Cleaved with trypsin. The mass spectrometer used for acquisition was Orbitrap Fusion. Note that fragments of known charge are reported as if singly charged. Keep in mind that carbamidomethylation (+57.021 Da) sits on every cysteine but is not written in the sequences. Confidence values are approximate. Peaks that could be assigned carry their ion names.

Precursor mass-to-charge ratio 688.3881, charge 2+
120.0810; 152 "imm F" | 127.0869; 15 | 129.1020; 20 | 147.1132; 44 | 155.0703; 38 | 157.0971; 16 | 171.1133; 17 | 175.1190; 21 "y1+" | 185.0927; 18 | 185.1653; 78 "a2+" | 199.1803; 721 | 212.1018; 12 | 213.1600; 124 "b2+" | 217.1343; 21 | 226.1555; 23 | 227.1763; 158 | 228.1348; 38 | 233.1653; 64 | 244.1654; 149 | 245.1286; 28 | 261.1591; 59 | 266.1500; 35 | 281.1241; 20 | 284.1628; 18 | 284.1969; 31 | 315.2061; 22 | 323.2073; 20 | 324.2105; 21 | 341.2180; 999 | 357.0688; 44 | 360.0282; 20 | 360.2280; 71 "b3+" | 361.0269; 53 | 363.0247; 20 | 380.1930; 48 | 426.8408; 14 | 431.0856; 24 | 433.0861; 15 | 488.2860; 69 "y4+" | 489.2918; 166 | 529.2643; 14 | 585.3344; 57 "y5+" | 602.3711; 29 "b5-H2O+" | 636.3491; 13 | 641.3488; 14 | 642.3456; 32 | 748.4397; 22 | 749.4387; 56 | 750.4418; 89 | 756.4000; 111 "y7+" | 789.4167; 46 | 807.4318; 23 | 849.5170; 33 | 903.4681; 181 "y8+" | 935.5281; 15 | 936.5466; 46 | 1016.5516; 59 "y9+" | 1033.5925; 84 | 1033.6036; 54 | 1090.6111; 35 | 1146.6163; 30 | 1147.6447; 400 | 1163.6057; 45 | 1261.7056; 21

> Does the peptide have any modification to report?
No modification to report.

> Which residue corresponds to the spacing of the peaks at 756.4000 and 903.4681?
A residue mass of 147.0684, that of phenylalanine (F), matches the observed gap of 147.0681.

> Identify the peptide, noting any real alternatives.
VLFLFGNPEAIR
How sure: 99%
Competing matches: none found